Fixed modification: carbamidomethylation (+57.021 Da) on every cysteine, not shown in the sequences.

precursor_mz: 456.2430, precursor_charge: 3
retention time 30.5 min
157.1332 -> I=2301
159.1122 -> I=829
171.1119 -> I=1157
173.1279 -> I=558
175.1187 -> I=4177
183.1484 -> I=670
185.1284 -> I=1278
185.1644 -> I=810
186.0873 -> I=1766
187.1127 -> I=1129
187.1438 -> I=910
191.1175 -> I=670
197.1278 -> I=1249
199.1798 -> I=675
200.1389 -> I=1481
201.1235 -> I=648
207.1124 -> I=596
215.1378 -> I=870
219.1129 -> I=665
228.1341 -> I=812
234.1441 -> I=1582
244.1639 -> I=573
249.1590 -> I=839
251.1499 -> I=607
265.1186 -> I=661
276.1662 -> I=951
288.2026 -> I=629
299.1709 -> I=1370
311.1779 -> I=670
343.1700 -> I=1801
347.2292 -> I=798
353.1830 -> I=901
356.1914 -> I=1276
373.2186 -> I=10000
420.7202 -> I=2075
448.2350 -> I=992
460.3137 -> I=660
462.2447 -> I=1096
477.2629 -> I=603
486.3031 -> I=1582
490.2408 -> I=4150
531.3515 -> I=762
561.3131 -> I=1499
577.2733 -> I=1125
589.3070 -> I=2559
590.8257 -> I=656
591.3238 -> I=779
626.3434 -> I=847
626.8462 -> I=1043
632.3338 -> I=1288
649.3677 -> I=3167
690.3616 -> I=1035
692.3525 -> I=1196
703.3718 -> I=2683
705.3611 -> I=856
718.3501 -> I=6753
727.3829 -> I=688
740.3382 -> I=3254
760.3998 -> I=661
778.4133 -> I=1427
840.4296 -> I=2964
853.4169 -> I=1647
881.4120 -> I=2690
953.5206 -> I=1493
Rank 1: RGEFVEYIPTR - confident
Mods: none | Mass error: +2.2 ppm | Cleavages seen: 8 of 10
Labelled peaks:
* 373.22 = y3
* 718.35 = b6
* 175.12 = y1
* 490.24 = b4
* 649.37 = y5
* 881.41 = b7
* 589.31 = b5
* 343.17 = b3
* 853.42 = a7
* 486.30 = y4
* 561.31 = a5
* 778.41 = y6
* 632.33 = y5-17
* 356.19 = y3-17
* 187.11 = y3^2+
* 462.24 = a4
* 276.17 = y2
* 760.40 = y6-18
Likely interfering peptide: LANILHANELTR, 3+, precursor 455.59. Ions: b2 185.13, b3 299.17, y6 703.37, y7 840.43, y8 953.52

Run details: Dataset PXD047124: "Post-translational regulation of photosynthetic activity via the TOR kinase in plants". This sample is of Nicotiana benthamiana origin. Recorded for this sample: material: leaf; treatment: biotin labelling; time: 30 min; extract: streptavidin enrichment of biotinylated proteins. Digestion enzyme: trypsin. Spectra from Q Exactive, fragmentation method HCD.